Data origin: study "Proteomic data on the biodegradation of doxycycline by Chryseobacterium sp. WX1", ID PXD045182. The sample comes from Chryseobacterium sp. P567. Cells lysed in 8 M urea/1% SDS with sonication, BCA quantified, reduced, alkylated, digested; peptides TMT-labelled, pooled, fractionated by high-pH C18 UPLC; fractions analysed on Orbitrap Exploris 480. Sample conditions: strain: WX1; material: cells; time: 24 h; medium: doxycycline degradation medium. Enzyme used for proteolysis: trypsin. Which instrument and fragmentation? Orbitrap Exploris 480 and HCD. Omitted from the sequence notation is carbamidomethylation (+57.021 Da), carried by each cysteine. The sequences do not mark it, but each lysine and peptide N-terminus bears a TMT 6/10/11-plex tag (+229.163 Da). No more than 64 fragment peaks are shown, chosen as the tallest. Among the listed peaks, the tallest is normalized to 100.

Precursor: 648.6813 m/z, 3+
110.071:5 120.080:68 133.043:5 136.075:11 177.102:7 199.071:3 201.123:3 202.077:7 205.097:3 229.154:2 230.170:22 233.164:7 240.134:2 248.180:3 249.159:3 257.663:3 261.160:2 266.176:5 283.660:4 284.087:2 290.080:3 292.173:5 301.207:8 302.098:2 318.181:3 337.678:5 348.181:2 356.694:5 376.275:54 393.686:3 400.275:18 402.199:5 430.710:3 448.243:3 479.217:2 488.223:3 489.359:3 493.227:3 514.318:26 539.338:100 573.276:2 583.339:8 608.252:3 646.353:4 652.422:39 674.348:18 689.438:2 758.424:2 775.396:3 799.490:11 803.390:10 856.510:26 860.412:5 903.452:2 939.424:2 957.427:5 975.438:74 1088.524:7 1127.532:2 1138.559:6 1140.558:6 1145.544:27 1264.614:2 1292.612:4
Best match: AVNCEGDLGFLYK
Estimated probability: 99%
Mods: only the fixed ones; Molecular formula: C82[13C]8H140N18[15N]2O25S; Measured neutral mass: 1943.022 Da
Peak assignments:
- immonium F, 120.080
- immonium C(cam), 133.043
- immonium Y, 136.075
- internal-GF-CO, 177.102
- internal-GF, 205.097
- whole tag, 230.170
- internal-FL-CO, 233.164
- internal-FL, 261.160
- internal-EGD-H2O, 284.087
- internal-CE, 290.080
- b1, 301.207
- internal-EGD, 302.098
- internal-LGF, 318.181
- y1, 376.275
- b2, 400.275
- b3, 514.318
- y2, 539.338
- a4, 646.353
- y3, 652.422
- b4, 674.348
- a5, 775.396
- y4, 799.490
- b5, 803.390
- y5, 856.510
- b6, 860.412
- b7-H2O, 957.427
- b7, 975.438
- b8, 1088.524
- b9-H2O, 1127.532
- b9, 1145.544
- a10, 1264.614
- b10, 1292.612